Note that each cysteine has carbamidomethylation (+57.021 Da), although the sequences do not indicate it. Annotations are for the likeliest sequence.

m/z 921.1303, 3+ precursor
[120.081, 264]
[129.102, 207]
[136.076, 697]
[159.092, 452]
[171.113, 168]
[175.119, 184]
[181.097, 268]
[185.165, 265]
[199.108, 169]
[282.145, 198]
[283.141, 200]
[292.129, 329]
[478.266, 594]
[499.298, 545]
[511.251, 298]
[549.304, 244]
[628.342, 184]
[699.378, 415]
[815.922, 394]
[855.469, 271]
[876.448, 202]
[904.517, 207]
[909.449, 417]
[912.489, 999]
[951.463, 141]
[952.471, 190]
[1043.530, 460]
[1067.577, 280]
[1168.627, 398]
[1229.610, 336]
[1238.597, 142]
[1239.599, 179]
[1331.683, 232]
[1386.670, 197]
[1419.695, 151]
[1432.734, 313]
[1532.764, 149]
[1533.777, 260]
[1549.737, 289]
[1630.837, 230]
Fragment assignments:
175.119 y1 +R
499.298 y4 +PLN
628.342 y5 +E
699.378 y6 +A
855.469 y8 +GV
912.489 y9 +G
1043.530 y10 +M
1229.610 y11 +W
909.449 b8
1419.695 b13
1532.764 b14 +I
171.113 internal VA
181.097 internal TP-18
199.108 internal TP
283.141 internal PAN
292.129 internal QY
511.251 internal PANID
136.076 imm. Y
159.092 imm. W
1533.777 b14 M+1
Candidates:
- KLM[+15.9949]AQYGTPANIDIWMGGVAEPLNR (probable)
Mods: oxidation on M3; Chemical formula: C122H193N33O36S2; Calculated mass: 2760.3727 Da; Bonds covered: 10 of 24; Stretches of unproven order: K1-T8, P9-D13, G18-V19, P22-N24

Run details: The proteins had been digested by trypsin. Precursors were fragmented using HCD; instrument: Q Exactive HF.